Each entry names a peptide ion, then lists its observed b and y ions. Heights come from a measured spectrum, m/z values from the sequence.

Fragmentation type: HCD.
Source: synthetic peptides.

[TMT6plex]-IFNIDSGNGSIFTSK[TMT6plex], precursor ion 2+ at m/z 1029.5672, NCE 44
343.25  1000 <b1>
376.28  360 <y1>
463.31  400 <y2>
490.32  520 <b2>
564.36  300 <y3>
604.37  750 <b3>
711.42  300 <y4>
717.45  150 <b4>
824.51  70 <y5>
832.48  400 <b5>
911.54  50 <y6>
919.51  80 <b6>
968.56  60 <y7>
976.53  60 <b7>
1090.57  70 <b8>
1147.59  40 <b9>
1226.66  40 <y10>
1234.63  80 <b10>
1341.68  30 <y11>
1347.71  40 <b11>

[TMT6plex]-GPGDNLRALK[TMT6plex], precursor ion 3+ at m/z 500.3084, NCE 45
287.19  410 <b1>
358.75  40 <y4++>
376.28  670 <y1>
415.29  40 <y5++>
441.27  250 <b3>
470.26  130 <b7++>
472.32  260 <y6++>
489.36  390 <y2>
505.78  30 <b8++>
529.83  10 <y7++>
556.29  1000 <b4>
558.34  40 <y8++>
560.40  540 <y3>
606.87  70 <y9++>
670.34  630 <b5>
716.50  10 <y4>
783.42  160 <b6>
939.52  30 <b7>
1123.64  10 <b9>

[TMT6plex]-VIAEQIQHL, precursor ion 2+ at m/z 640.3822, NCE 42
269.16  1000 <y2>
329.24  820 <b1>
397.22  30 <y3>
442.32  650 <b2>
510.30  10 <y4>
513.36  670 <b3>
642.40  840 <b4>
770.46  960 <b5>
883.55  180 <b6>
1011.60  70 <b7>

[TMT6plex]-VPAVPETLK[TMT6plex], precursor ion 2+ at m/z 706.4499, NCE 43
329.24  950 <b1>
376.28  520 <y1>
426.29  60 <b2>
489.36  200 <y2>
497.33  330 <b3>
590.41  300 <y3>
596.40  150 <b4>
719.45  80 <y4>
816.50  1000 <y5>
915.57  70 <y6>
986.61  50 <y7>
1083.66  220 <y8>

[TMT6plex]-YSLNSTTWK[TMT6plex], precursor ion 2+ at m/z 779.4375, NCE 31
376.28  940 <y1>
393.23  810 <b1>
480.27  450 <b2>
562.36  540 <y2>
593.35  410 <b3>
663.40  430 <y3>
707.39  470 <b4>
764.45  510 <y4>
794.42  360 <b5>
851.48  460 <y5>
895.47  330 <b6>
965.53  660 <y6>
996.52  430 <b7>
1078.61  360 <y7>
1165.64  1000 <y8>
1182.60  330 <b8>

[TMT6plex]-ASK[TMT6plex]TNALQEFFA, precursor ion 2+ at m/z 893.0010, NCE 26
237.12  30 <y2>
301.21  20 <b1>
384.19  30 <y3>
513.23  20 <y4>
516.32  50 <b6++>
572.86  110 <b7++>
636.89  270 <b8++>
641.29  30 <y5>
701.41  710 <b9++>
745.50  10 <b3>
774.94  1000 <b10++>
848.48  720 <b11++>
1031.62  30 <b6>
1144.71  40 <b7>
1272.77  30 <b8>
1401.81  40 <b9>

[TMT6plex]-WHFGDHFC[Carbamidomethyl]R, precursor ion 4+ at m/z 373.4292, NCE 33
175.12  420 <y1>
241.61  60 <y3++>
277.16  250 <b2++>
310.14  510 <y4++>
335.15  770 <y2>
350.69  50 <b3++>
359.16  70 <y8+++>
367.66  130 <y5++>
379.20  90 <b4++>
396.17  410 <y6++>
416.25  260 <b1>
436.72  360 <b5++>
469.70  280 <y7++>
482.22  1000 <y3>
505.25  40 <b6++>
538.23  40 <y8++>
553.31  410 <b2>
619.28  200 <y4>
734.30  40 <y5>
757.40  20 <b4>
791.33  150 <y6>
872.43  100 <b5>
938.39  20 <y7>